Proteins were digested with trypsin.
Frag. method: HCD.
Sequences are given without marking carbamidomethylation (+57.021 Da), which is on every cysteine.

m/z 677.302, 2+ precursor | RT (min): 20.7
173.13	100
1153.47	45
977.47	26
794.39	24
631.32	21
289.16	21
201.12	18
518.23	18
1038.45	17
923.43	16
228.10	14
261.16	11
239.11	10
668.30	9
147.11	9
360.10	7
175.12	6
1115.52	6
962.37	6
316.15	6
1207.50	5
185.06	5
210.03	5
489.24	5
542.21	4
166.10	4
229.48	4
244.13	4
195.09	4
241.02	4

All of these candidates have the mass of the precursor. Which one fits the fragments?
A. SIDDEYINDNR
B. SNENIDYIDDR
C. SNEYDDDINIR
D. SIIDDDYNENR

Option A.

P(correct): 99%
Ions assigned:
173.13 a2
175.12 y1
201.12 b2
289.16 y2
316.15 b3
360.10 int. DDE
518.23 y4
542.21 b5-H2O
631.32 y5
668.30 precursor-H2O²⁺
794.39 y6
923.43 y7
1038.45 y8
1153.47 y9